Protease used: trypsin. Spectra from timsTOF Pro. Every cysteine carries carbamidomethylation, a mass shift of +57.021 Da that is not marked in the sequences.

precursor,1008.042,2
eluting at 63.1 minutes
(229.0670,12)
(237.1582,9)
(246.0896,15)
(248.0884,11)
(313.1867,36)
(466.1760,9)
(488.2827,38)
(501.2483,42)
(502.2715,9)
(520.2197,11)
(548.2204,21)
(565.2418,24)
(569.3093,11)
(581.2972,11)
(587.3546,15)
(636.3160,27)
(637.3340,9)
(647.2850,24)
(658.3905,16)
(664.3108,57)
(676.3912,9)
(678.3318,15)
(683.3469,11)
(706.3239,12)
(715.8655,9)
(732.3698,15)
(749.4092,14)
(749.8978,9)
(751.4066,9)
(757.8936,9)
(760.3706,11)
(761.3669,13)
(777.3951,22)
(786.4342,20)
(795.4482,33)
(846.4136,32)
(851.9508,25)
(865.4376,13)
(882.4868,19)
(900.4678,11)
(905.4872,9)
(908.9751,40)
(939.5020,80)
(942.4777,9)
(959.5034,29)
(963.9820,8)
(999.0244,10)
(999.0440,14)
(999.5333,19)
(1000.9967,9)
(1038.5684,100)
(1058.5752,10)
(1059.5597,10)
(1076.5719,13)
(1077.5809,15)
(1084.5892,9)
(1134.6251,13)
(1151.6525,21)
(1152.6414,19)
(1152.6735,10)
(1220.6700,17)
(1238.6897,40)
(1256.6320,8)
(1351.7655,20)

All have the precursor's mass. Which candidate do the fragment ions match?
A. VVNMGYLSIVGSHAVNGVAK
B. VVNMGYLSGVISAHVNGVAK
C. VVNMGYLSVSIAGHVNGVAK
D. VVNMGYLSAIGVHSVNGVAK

A: VVNMGYLSIVGSHAVNGVAK.

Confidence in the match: 99%
What each peak is: y11 = 1038.5684, y10 = 939.5020, b6 = 664.3108, b5 = 501.2483, y18²⁺ = 908.9751, y13 = 1238.6897, y5 = 488.2827, b3 = 313.1867, y8 = 795.4482, b8-H2O = 846.4136, b9-H2O = 959.5034, a6 = 636.3160, y17²⁺ = 851.9508, b6-NH3 = 647.2850, b7 = 777.3951, y12 = 1151.6525, y14 = 1351.7655, y16²⁺ = 786.4342, y9 = 882.4868, prec-NH3²⁺ = 999.5333, y13-H2O = 1220.6700, y7 = 658.3905, y6 = 587.3546, b10 isotope = 1077.5809, int. NM = 246.0896, prec-H2O²⁺ = 999.0440, y15-NH3²⁺ = 749.4092, b10 = 1076.5719, y12-NH3 = 1134.6251, y18-NH3²⁺ = 900.4678, b7-NH3 = 760.3706, b10-H2O = 1058.5752, b10-NH3 = 1059.5597, y14²⁺ = 676.3912, int. NMGY = 466.1760